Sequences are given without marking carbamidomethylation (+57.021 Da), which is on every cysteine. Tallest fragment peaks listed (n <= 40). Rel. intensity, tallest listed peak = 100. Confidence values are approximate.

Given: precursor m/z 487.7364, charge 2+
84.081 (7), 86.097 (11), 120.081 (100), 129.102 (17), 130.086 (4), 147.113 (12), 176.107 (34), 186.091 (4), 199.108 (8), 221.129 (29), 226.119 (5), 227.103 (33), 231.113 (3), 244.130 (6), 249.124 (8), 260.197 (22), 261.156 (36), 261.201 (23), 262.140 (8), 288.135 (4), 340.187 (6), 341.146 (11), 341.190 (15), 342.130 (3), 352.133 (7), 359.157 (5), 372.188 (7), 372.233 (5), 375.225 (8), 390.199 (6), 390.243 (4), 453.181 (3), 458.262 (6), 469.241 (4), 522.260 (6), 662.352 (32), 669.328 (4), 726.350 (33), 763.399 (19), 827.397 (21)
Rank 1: FTGFM[Oxidation]LDK
Conf.: 99%
Elemental formula: C45H67N9O13S
Precursor error: +0.4 ppm
Explained intensity: 60%
Backbone bonds with an ion: 7 of 7
Peaks accounted for: 147.113 y(1) +K | 262.140 y(2) +D | 375.225 y(3) +L | 522.260 y(4) +M[Oxidation] | 669.328 y(5) +F | 726.350 y(6) +G | 827.397 y(7) +T | 249.124 b(2) +FT | 129.102 y(1)-18 | 130.086 y(1)-17 | 244.130 y(2)-18 | 458.262 y(4)-64 | 662.352 y(6)-64 | 763.399 y(7)-64 | 231.113 b(2)-18 | 288.135 b(3)-18 | 221.129 a(2) | 352.133 int GFM[Oxidation] | 453.181 int TGFM[Oxidation] | 84.081 K-17 immonium | 86.097 L/I immonium | 120.081 F immonium

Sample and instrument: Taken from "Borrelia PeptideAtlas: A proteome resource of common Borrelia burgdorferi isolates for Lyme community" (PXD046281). Sample origin: Borreliella burgdorferi. Experimental condition: run type: fraction series; strain: B31-5A4; extract: total proteome, high pH reversed-phase fractionation; fraction: fraction 5.